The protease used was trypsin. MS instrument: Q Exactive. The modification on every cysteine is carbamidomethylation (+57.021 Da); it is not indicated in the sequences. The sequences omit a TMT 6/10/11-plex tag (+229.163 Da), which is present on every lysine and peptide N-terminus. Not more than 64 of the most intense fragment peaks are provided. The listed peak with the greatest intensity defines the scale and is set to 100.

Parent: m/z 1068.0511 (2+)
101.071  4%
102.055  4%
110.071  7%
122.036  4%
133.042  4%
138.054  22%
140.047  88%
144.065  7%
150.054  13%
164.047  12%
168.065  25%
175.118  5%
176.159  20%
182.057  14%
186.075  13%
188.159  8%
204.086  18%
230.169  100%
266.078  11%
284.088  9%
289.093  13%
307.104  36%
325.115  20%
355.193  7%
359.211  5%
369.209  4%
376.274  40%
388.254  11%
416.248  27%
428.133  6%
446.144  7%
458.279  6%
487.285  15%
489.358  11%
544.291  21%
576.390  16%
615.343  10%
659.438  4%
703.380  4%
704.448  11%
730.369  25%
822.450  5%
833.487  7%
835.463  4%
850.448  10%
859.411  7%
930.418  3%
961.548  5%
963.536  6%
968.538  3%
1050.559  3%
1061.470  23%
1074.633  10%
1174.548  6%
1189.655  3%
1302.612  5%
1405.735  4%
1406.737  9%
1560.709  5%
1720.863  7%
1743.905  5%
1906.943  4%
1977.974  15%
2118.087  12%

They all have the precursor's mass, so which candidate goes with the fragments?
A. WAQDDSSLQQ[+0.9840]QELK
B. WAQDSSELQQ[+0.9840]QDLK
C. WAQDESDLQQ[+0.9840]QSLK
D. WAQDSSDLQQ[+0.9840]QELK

Candidate C: WAQDESDLQQ[+0.9840]QSLK. In terms of matched b and y ions, the counts are 8 for A, 8 for B, 17 for C and 8 for D.

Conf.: very likely
Marked peaks: cleaved tag at 230.169 | y1 at 376.274 | b1 at 416.248 | b4 at 730.369 | b7 at 1061.470 | y3 at 576.390 | b2 at 487.285 | a1 at 388.254 | y4 at 704.448 | y2 at 489.358 | y7 at 1074.633 | b3 at 615.343 | y5 at 833.487 | b5 at 859.411 | b8 at 1174.548 | y6 at 961.548 | b9 at 1302.612 | y10 at 1405.735 | Imm-E at 102.055 | Imm-Q at 101.071 | y8 at 1189.655